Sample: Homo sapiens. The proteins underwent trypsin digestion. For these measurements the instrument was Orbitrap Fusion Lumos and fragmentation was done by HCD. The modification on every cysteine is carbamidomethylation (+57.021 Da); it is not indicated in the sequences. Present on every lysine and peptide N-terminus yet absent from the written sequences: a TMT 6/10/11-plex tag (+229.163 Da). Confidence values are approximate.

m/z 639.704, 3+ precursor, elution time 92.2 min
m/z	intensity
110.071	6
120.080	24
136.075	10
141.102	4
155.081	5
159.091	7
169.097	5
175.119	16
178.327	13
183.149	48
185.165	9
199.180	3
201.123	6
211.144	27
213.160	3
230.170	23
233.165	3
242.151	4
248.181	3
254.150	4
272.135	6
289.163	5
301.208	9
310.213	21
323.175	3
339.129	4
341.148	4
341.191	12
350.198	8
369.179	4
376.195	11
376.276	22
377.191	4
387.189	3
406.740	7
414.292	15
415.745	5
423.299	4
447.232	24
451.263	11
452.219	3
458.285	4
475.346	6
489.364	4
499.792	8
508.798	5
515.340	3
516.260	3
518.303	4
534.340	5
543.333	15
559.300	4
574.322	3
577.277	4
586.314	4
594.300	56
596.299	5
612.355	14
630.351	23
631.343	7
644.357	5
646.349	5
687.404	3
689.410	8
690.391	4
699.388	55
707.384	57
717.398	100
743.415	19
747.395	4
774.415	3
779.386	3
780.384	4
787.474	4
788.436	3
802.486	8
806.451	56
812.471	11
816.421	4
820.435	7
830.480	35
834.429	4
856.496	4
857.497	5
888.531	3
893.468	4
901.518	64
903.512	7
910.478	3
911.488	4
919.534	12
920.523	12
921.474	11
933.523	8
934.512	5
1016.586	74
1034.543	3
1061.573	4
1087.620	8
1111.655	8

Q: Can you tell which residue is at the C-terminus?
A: R (arginine).

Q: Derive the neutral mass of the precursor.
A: Applying (m/z − 1.00728) × 3 yields 1916.090 Da.

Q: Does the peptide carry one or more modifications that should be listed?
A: None to report.

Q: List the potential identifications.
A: ALESSIAPIVIFASNR (confident, 99%)

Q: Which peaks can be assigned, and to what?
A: 717.398 b(5), 1016.586 y(9), 901.518 b(7), 707.384 y(6), 806.451 y(7), 594.300 y(5), 699.388 b(5)-18, 183.149 int(PI-28), 830.480 b(6), 211.144 int(PI), 120.080 immonium F, 447.232 y(4), 230.170 cleaved tag, 310.213 int(PIV), 175.119 y(1), 543.333 b(3), 414.292 b(2), 612.355 b(4)-18, 919.534 y(8), 376.195 y(3), 812.471 b(6)-18, 451.263 y(8)-18^2, 301.208 b(1), 185.165 int(IV-28), 1111.655 b(9), 499.792 y(9)-18^2, 1087.620 y(10), 802.486 a(6), 201.123 int(SI), 272.135 y(2)-17, 289.163 y(2), 508.798 y(9)^2, 169.097 int(AP), 577.277 y(5)-17, 423.299 int(PIVI), 141.102 int(AP-28), 213.160 int(IV), 788.436 y(7)-18, 515.340 a(3)

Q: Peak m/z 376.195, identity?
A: Peak at m/z 376.195, assigned y(3): the last 3 residues (SNR), charge 1+.

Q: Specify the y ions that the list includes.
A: y1, y2, y3, y4, y5, y6, y7, y8, y9 and y10.

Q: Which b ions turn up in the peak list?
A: b1, b2, b3, b5, b6, b7 and b9.